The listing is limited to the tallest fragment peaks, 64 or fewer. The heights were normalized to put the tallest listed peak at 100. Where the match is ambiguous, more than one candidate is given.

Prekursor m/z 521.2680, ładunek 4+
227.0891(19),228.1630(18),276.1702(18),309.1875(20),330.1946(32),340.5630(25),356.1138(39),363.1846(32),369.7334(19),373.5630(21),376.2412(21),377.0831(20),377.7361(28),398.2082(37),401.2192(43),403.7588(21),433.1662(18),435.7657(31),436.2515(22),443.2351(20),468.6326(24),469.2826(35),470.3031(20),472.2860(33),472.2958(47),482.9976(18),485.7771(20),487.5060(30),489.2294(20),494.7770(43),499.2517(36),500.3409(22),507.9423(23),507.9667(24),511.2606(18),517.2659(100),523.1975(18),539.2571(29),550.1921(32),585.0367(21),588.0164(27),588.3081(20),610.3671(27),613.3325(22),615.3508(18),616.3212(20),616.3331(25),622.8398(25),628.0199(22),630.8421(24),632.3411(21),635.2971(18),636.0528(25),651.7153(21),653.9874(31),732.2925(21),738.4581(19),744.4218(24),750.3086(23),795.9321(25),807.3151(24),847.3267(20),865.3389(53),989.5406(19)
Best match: QDEGHLSDIVPFKVPGKDT (fairly confident)
PTMs: none; Matched intensity: 30%; Bonds covered: 5 of 18; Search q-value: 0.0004; Species: Mus musculus; Neutral mass: 2081.043 Da
Peak identities:
363.1846,y3
517.2659,y5
616.3331,y6
744.4218,y7
494.7770,y9++
499.2517,y5-H2O
485.7771,y9-H2O++
356.1138,b3-NH3
550.1921,b5-NH3
750.3086,b7-NH3
865.3389,b8-NH3
433.1662,b8-NH3++
489.2294,b9-H2O++
472.2958,internal VPFK

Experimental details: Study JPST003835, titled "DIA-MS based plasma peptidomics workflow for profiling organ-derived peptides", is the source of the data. Organism: Mus musculus. Conditions of this sample: material: liver; extract: endogenous peptide extract. No digest: the peptides were measured without adding a protease. Acquisition was done on timsTOF HT.